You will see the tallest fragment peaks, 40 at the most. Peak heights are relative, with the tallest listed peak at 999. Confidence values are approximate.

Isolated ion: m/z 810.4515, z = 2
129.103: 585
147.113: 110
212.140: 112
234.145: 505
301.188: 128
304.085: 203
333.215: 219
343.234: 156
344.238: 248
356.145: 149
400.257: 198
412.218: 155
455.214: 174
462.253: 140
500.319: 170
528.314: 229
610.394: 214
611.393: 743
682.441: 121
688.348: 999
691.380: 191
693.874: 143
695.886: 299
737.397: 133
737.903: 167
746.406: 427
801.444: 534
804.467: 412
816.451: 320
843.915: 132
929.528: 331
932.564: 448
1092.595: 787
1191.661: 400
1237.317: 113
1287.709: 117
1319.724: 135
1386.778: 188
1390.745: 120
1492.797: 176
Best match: KTAQVYLKPEEVSK
Confidence: almost certain
Elemental formula: C73H122N18O23; Calculated monoisotopic mass: 1618.8930 Da; Error: -2.8 ppm; Intensity explained: 79%; Bonds covered: 12 of 13; Observed mass: 1618.888 Da; Stretches of unproven order: P9-E10
Fragment ions:
147.113,y1
234.145,y2
333.215,y3
462.253,y4
688.348,y6
816.451,y7
929.528,y8
1092.595,y9
1191.661,y10
1319.724,y11
1390.745,y12
695.886,y12++
746.406,y13++
301.188,b3
528.314,b5
691.380,b6
804.467,b7
932.564,b8
1287.709,b11
1386.778,b12
693.874,b12++
737.397,b13++
129.103,y1-H2O
737.903,y13-NH3++
212.140,b2-H2O
412.218,b4-NH3
500.319,a5
801.444,precursor-H2O++
356.145,PEE internal
455.214,PEEV internal

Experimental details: Source species: Maribacter sp. MAR_2009_72. The digest was prepared with trypsin. MS instrument: Q Exactive HF | fragmentation: HCD.